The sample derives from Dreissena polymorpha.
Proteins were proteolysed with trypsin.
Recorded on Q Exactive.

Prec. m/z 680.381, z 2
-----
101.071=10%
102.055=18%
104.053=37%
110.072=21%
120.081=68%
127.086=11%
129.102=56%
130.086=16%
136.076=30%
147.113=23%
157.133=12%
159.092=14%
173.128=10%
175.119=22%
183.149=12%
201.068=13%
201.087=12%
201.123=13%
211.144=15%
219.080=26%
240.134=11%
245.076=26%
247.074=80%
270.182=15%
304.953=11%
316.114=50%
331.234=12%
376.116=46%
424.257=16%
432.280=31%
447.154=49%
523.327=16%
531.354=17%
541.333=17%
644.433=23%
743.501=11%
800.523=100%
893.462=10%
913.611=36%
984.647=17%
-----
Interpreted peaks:
147.113 y1
331.234 y3
432.280 y4
531.354 y5
644.433 y6
743.501 y7
800.523 y8
913.611 y9
984.647 y10
247.074 b2
376.116 b3
447.154 b4
129.102 y1-H2O
130.086 y1-NH3
219.080 a2
173.128 internal-VT-CO
201.087 internal-EA
201.123 internal-VT
245.076 internal-DE
270.182 internal-IGV
316.114 internal-DEA
102.055 imm(E)
104.053 imm(M)
Top hit: MDEAIGVIVTAIK
Confidence: 99%
Elemental formula: C60H106N14O19S
Calculated mass: 1358.7479 Da
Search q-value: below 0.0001
Precursor neutral mass: 1358.747 Da
Residues the ladder does not order: M1-D2, A11-I12